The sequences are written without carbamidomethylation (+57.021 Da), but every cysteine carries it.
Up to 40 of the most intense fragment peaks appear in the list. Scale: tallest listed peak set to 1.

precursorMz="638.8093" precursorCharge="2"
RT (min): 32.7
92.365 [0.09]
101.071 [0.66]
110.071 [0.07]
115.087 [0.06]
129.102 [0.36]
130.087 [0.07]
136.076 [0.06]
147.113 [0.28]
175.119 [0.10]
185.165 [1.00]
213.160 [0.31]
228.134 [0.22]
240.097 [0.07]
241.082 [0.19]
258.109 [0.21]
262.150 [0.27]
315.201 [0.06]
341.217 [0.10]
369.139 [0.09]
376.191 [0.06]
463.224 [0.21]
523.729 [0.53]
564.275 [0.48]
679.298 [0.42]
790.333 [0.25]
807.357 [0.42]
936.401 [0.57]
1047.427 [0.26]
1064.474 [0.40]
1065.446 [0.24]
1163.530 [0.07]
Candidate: IVQEQDTSNSR, probability 0.99
PTMs: none | Theoretical neutral mass: 1275.6055 Da | Source protein: SET domain-containing protein (LOC100778387, I1KQB1) | Protein positions: 245-255 | Observed mass: 1275.604 Da
Fragment annotation:
175.119 → y1
262.150 → y2
376.191 → y3
463.224 → y4
564.275 → y5
679.298 → y6
807.357 → y7
936.401 → y8
1064.474 → y9
1163.530 → y10
213.160 → b2
341.217 → b3
790.333 → y7-NH3
1047.427 → y9-NH3
523.729 → y9-H2O 2+
185.165 → a2
228.134 → internal VQ
240.097 → internal QE-H2O
258.109 → internal QE
101.071 → Q immonium

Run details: The sample is from Glycine max. Recorded for this sample: material: leaf; setting: growth chamber, vermiculite; time: 28 days after planting. Proteins were cut into peptides with trypsin. Instrument of acquisition: Q Exactive HF.